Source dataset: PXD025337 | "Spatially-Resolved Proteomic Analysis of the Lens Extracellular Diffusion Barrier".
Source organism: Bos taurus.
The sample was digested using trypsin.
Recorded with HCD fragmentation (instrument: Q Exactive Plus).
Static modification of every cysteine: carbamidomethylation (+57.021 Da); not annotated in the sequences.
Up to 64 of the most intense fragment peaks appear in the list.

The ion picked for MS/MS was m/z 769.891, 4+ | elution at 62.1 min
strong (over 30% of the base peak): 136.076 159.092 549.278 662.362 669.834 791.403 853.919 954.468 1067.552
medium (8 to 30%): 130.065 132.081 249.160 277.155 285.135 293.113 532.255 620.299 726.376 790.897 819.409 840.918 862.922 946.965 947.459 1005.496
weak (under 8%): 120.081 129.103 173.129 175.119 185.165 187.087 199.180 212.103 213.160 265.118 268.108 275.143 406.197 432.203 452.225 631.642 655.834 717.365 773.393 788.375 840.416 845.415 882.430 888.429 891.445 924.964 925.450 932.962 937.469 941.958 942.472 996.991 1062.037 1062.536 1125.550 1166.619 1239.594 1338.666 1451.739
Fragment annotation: 120.081 (F immonium), 136.076 (Y immonium), 159.092 (W immonium), 175.119 (y1+), 185.165 (int. VL-CO), 212.103 (int. PN), 213.160 (int. VL), 249.160 (int. LY-CO), 265.118 (int. YE-CO), 275.143 (y4++), 277.155 (int. LY), 285.135 (b2+), 293.113 (int. YE), 406.197 (int. LYE), 432.203 (b3+), 452.225 (y3+), 532.255 (y4-NH3+), 549.278 (y4+), 620.299 (b10++), 662.362 (y5+), 669.834 (b11++), 717.365 (b12-H2O++), 726.376 (b12++), 773.393 (y6-H2O+), 788.375 (b6+), 790.897 (b13++), 791.403 (y6+), 819.409 (b14++), 853.919 (b15-H2O++), 862.922 (b15++), 946.965 (b16-H2O++), 947.459 (b16-H2O++ 13C), 954.468 (y7+), 996.991 (b17-NH3++), 1005.496 (b17++), 1062.037 (b18++), 1062.536 (b18++ 13C), 1067.552 (y8+), 1125.550 (b9+), 1166.619 (y9+), 1239.594 (b10+), 1338.666 (b11+), 1451.739 (b12+)
ID: FHFNEIHSLNVLEGSWVLYELPNYR
Estimated confidence: 0.99
Mods: none
Chemical formula: C145H206N36O39
Backbone bonds with an ion: 18 of 24
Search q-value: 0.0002
From protein: Gamma-crystallin D (CRYGD, P08209)
Precursor neutral mass: 3075.535 Da